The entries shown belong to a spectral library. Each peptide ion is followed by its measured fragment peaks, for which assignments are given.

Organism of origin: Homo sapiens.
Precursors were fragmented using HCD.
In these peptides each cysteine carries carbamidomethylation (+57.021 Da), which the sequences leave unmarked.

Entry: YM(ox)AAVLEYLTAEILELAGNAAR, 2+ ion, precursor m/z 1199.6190
BEGIN PEAKS
110.072/290
136.076/324 (imm Y)
153.077/260
175.119/242 (y1)
181.072/569
219.080/224 (M(ox)A internal)
230.082/662
251.151/358
290.118/214 (M(ox)AA internal)
294.157/999
311.107/674 (b2)
362.220/399
382.144/979 (b3)
389.186/254 (b4-CH4SO)
390.215/206
407.241/269
453.181/674 (b4)
473.253/217
488.257/346 (y5)
530.271/222
552.251/238 (b5)
559.296/284 (y6)
672.381/391 (y7)
791.372/211
801.425/244 (y8)
914.510/334 (y9)
941.520/339
1027.595/281 (y10)
1040.589/264
1153.672/426
1156.635/309 (y11)
1227.673/322 (y12)
1252.742/252
1328.721/460 (y13)
1441.806/302 (y14)
1442.809/328 (y14 iso1)
1590.938/360
1591.941/391
1604.871/233 (y15)
1605.872/327 (y15 iso1)
END PEAKS
Reliability: very strong

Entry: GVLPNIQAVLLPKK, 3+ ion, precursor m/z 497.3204
BEGIN PEAKS
70.065/244 (imm P)
72.081/323 (imm V)
81.070/25
84.045/55 (imm Q-NH3)
84.081/56 (imm K-NH3)
86.096/999 (imm L/I)
101.071/35 (imm Q)
102.055/29
110.071/39
120.080/160
123.116/41
129.101/477 (a2)
130.086/27 (y1-NH3)
136.075/61
147.112/43 (y1)
157.096/178 (b2)
173.127/30
185.163/32
187.143/38
202.105/40
212.101/170 (PN internal)
215.138/26
225.158/34
226.153/121 (PK internal)
233.163/49
270.179/45 (b3)
325.185/89 (LPN internal)
354.247/25 (y3-H2O)
372.258/210 (y3)
407.591/46 (y11+++)
453.241/32 (PNIQ internal)
485.339/53 (y4)
524.278/43 (PNIQA internal)
566.322/35
598.424/69 (y5)
610.887/180 (y11++)
619.286/34
667.427/54 (y12++)
697.494/34 (y6)
768.528/55 (y7)
END PEAKS
Reliability: very strong

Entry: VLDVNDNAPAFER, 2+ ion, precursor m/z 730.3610
BEGIN PEAKS
110.071/39
120.081/41 (imm F)
136.076/44
159.092/56
175.120/98 (y1)
185.165/572 (a2)
187.108/147
195.425/54
213.160/362 (b2)
232.688/68
273.161/64
281.124/75
304.163/84 (y2)
328.188/737 (b3)
328.220/80
341.096/58
399.262/134
454.531/73
619.320/999 (y5)
690.362/301 (y6)
804.402/307 (y7)
810.494/96
846.146/102
858.736/81
919.431/305 (y8)
931.981/85
972.775/95
1033.474/536 (y9)
1247.563/386 (y11)
END PEAKS
Reliability: very strong